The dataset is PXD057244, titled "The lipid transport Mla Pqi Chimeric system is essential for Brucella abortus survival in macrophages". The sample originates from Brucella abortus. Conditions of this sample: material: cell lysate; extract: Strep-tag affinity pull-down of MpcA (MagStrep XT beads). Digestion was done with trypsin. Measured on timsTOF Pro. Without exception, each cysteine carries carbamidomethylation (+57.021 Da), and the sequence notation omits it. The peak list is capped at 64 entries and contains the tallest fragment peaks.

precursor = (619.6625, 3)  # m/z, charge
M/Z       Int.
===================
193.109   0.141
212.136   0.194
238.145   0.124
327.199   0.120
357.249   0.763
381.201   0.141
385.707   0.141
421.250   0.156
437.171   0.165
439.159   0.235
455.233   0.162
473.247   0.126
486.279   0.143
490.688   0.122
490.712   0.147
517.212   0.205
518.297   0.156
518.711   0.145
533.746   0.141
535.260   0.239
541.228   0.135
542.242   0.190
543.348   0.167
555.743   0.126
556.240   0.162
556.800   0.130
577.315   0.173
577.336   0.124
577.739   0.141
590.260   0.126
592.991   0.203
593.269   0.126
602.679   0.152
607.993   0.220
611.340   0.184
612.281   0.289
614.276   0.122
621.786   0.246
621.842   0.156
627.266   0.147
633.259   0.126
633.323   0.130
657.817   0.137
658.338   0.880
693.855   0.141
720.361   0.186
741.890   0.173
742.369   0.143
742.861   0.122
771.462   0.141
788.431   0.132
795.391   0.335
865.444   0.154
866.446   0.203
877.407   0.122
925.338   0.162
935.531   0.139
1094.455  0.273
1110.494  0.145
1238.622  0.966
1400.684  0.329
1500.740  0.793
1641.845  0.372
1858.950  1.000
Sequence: KSTLILDQYHADDPLK
Estimated probability: 90%
Chemical formula: C83H133N21O27
Calculated monoisotopic mass: 1855.9680 Da
Error: -1.2 ppm
Intensity explained: 27%
Cleavages seen: 6 of 15
Species: Brucella abortus
Measured neutral mass: 1855.966 Da
Identified fragments: 357.25 [y3]; 439.16 [internal-HADD]; 543.35 [b5]; 657.82 [y11^2+]; 658.34 [y6]; 771.46 [b7]; 795.39 [y7]; 1500.74 [b13]; 1641.85 [y14]